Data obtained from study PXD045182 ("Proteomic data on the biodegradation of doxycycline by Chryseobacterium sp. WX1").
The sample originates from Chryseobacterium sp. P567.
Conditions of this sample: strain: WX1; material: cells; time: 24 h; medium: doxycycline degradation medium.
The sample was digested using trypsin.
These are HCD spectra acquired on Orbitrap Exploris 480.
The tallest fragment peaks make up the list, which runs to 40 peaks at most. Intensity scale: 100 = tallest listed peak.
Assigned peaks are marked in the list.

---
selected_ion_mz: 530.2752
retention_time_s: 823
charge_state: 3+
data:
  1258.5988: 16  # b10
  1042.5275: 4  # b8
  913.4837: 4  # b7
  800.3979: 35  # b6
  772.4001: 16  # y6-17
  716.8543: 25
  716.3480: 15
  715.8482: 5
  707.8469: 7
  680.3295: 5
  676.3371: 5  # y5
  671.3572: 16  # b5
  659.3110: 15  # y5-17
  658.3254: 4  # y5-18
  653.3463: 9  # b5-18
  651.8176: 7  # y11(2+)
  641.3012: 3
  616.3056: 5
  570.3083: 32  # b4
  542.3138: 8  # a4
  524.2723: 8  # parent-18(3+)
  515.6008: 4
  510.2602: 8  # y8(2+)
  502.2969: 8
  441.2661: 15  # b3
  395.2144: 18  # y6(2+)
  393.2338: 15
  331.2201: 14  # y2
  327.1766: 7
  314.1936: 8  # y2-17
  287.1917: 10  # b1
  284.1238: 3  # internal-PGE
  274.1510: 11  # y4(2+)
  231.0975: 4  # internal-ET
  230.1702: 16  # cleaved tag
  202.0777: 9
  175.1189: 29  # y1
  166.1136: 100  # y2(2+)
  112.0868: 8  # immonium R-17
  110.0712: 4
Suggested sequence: (tmt)-GPGETEIETDRR
Chance of being right: 0.99
Next best: none
Formula: C62[13C]4H110N19[15N]O25
Monoisotopic mass: 1587.8056 Da
Precursor mass error: -1.1 ppm
Share of listed intensity explained: 79%
Bond coverage: 9 of 11
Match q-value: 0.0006
Order not fixed by the main ion series: P2-G3, T9-D10